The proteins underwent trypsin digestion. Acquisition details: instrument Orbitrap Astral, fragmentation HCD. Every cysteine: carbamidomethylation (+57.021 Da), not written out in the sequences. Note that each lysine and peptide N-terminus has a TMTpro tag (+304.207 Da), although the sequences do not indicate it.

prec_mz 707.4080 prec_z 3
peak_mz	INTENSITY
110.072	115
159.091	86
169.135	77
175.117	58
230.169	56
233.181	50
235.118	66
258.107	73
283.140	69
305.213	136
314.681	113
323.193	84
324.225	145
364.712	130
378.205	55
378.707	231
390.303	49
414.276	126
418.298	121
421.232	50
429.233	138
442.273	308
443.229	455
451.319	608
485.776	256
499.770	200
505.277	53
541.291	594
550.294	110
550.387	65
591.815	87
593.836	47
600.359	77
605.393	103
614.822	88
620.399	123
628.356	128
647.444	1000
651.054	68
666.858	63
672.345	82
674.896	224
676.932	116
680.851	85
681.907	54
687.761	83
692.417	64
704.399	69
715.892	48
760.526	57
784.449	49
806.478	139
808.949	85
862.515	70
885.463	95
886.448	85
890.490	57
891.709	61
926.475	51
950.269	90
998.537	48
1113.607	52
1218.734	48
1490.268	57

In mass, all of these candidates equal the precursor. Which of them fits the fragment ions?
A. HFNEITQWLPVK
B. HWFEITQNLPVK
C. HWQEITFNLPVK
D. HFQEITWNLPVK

Best fit: C
Number of matched b and y ions: 7 for A, 9 for B, 15 for C and 7 for D.

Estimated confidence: 0.99
What each peak is: {"y1 +K": 451.319, "y2 +V": 550.387, "y3 +P": 647.444, "y3^2": 324.225, "y4 +L": 760.526, "b1 +H": 442.273, "b2 +W": 628.356, "b2^2": 314.681, "b3^2 +Q": 378.707, "b4 +E": 885.463, "b4^2": 443.229, "b5 +I": 998.537, "b5^2": 499.770, "b6^2 +T": 550.294, "b8^2 +FN": 680.851, "y8-NH3": 1218.734, "b6-H2O^2": 541.291, "b7-H2O^2": 614.822, "b8-NH3^2": 672.345, "a1": 414.276, "a2": 600.359, "int. QE": 258.107, "imm. H": 110.072, "imm. W": 159.091, "cleaved tag": 305.213}